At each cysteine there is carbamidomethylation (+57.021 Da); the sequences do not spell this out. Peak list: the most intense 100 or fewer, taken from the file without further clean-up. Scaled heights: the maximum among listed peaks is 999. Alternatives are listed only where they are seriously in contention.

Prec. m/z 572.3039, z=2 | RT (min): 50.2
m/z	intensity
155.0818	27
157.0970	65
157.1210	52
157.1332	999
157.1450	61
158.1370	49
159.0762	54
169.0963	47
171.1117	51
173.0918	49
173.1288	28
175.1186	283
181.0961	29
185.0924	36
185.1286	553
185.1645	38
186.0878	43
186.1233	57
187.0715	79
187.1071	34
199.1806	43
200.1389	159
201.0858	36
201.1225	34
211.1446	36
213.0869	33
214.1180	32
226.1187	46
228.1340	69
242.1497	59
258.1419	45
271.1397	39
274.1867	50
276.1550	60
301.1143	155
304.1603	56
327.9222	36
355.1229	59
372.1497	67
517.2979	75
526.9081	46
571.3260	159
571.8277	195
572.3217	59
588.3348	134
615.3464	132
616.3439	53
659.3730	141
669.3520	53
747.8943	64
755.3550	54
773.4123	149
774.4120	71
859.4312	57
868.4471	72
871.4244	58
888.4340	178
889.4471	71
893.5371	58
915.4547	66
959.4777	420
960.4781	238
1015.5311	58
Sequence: ALADNAAQIEK
Estimated probability: 99%
Modifications: none
Formula: C48H82N14O18
Error: +0.1 ppm
Intensity explained: 58%
Bond coverage: 7 of 10
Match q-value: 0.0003
What each peak is: a_2 157.1332 | a_2 13C 158.1370 | int AD-CO 159.0762 | b_2 185.1286 | int NA 186.0878 | int AD 187.0715 | int QI 242.1497 | y_2-H2O 258.1419 | int AAQ 271.1397 | y_2 276.1550 | int ADN 301.1143 | int ADNA 372.1497 | y_4 517.2979 | y_5 588.3348 | y_6 659.3730 | y_7 773.4123 | y_7 13C 774.4120 | b_9 868.4471 | y_8-NH3 871.4244 | y_8 888.4340 | y_9 959.4777 | y_9 13C 960.4781

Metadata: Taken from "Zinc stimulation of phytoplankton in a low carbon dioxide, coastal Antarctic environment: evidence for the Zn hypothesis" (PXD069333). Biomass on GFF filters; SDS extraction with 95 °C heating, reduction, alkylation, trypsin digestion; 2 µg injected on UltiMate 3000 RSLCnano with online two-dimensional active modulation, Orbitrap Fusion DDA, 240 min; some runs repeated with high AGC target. Experimental condition: organism: marine phytoplankton community (marine metagenome); material: seawater particulate biomass on GFF filter; setting: coastal Antarctic surface ocean, shipboard incubation; treatment: unamended control. Cleavage enzyme: trypsin. For these measurements the instrument was Orbitrap Fusion.